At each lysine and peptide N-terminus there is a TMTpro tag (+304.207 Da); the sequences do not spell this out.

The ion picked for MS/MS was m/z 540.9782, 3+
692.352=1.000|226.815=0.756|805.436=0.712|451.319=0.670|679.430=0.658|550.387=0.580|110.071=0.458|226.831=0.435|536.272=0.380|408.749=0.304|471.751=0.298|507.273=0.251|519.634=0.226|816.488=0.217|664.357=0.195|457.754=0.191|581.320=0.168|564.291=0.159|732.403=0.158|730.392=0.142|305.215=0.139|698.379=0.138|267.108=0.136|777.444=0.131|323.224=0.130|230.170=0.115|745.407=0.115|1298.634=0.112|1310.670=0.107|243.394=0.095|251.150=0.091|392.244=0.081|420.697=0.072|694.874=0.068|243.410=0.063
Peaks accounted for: 451.319 -> y1; 550.387 -> y2; 679.430 -> y3; 816.488 -> y4; 408.749 -> y4 2+; 392.244 -> b1; 507.273 -> b2; 564.291 -> b3; 692.352 -> b4; 805.436 -> b5; 471.751 -> b6 2+; 536.272 -> b7 2+; 664.357 -> a4; 777.444 -> a5; 251.150 -> int LH; 267.108 -> int HE; 110.071 -> immonium H; 305.215 -> whole tag
Top candidate: SDGQLHEVK
How sure: secure, 99%
Next best: none close
Share of listed intensity explained: 68%; Bonds covered: 8 of 8; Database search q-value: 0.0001; Neutral mass: 1619.913 Da; Order taken from the database: none

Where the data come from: Digestion enzyme: trypsin. The instrument was Orbitrap Fusion Lumos.